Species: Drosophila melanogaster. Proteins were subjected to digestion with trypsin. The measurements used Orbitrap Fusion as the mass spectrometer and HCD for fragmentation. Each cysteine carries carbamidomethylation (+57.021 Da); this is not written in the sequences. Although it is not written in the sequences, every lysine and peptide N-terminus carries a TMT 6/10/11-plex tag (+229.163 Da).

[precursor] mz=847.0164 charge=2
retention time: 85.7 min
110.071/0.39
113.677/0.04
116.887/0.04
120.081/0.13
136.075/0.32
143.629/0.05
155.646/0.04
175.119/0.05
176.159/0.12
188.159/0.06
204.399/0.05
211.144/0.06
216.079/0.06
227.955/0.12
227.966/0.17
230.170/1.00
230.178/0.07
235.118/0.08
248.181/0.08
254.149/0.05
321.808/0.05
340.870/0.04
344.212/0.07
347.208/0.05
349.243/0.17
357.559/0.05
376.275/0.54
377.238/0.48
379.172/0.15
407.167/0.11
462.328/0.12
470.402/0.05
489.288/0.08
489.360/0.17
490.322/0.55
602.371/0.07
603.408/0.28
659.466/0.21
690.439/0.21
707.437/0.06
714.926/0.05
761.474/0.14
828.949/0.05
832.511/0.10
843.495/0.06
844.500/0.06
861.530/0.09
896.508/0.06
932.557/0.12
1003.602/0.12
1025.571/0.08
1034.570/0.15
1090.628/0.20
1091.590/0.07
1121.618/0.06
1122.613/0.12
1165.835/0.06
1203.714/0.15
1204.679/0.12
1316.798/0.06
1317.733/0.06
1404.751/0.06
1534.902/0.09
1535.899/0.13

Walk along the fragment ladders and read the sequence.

The 2+ precursor at m/z 847.0164 corresponds to a neutral mass of 1692.018 Da.

Here is the y series, read from the C-terminus and starting from water plus a proton (19.018):
y1 376.275: +357.257 = K(+229.16)
y2 489.360: +113.085 = L/I
y4 659.466: +170.106 = a gap that fits A + V, or G + L/I (order open)
y6 861.530: +202.064 = a gap that fits A + M, or D + S (order open)
y7 932.557: +71.027 = A
y8 1003.602: +71.045 = A
y9 1090.628: +87.026 = S
y10 1203.714: +113.086 = L/I
y11 1316.798: +113.084 = L/I
Step from the last y ion to MH+: 376.23 = F with the terminal +229.16

Stepping through the b ions from the N-terminus, beginning from a proton (1.007):
b1 377.238: +376.231 = F with the terminal +229.16
b2 490.322: +113.084 = L/I
b3 603.408: +113.086 = L/I
b4 690.439: +87.031 = S
b5 761.474: +71.035 = A
b6 832.511: +71.037 = A
b8 1034.570: +202.059 = a gap that fits A + M, or D + S (order open)
b9 1091.590: +57.020 = G
b10 1204.679: +113.089 = L/I
From the final b ion to the full peptide (MH+, water subtracted): 470.34 = a gap that fits K(+229.16) + L/I (order open)

Sequence with mass gaps: FLLSAA<202.059>GLLK. Any L could be I.

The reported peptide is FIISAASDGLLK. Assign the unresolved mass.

202.059: SD, 202.059 by calculation
Calculated mass 1692.023 Da; observed 1692.018 Da.

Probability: 99%
Fragment ions: 120.081 = Imm-F, 230.170 = intact tag, 349.243 = a1, 376.275 = y1, 377.238 = b1, 462.328 = a2, 489.360 = y2, 490.322 = b2, 603.408 = b3, 659.466 = y4, 690.439 = b4, 761.474 = b5, 832.511 = b6, 844.500 = y6-NH3, 861.530 = y6, 932.557 = y7, 1003.602 = y8, 1034.570 = b8, 1090.628 = y9, 1091.590 = b9, 1203.714 = y10, 1204.679 = b10, 1316.798 = y11